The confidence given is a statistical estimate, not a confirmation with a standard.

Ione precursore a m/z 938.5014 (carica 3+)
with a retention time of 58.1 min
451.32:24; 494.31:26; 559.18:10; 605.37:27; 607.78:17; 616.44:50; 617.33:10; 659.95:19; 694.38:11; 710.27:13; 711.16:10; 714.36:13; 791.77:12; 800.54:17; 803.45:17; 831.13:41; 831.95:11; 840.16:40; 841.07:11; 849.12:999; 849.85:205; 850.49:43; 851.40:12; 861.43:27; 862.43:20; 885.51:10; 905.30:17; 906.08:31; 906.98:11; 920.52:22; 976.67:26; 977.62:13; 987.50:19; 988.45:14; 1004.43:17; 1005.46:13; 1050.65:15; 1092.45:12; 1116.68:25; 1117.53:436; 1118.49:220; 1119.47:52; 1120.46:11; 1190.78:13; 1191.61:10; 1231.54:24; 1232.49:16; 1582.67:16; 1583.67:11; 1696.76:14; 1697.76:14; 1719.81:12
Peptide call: [+304.2071]-EEPSSGLLPPPSSPM[+15.9949]PSPTPGK[+304.2071]
Reliability: 0.90
Other contenders: -
PTMs: a TMTpro tag on the N-terminus, oxidation on M15 and a TMTpro tag on K22
Calculated monoisotopic mass: 2812.4814 Da
Mass error: +0.3 ppm
Bond coverage: 5 of 21
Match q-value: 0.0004
Protein match: Isoform 3 of Microtubule-associated protein 4 (MAP4, P27816-3)
Residues: 326-347
Precursor neutral mass: 2812.482 Da
Order not shown by the fragments: E1-L8, P9-S13, P14-M15, P16-T19, P20-G21
Assigned peaks:
y1: 451.32
y7++: 494.31
y3: 605.37
y9++: 616.44
y14++: 849.12
y8-H2O: 1116.68
b8: 1117.53
b8 13C: 1118.49
y9: 1231.54
y9 13C: 1232.49

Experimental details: The biological source of the sample is Homo sapiens. Proteolysis was carried out with trypsin. The mass spectrometer used was Orbitrap Eclipse, with CID as the fragmentation method. MS2 resolution: low (0.5 m/z tolerance).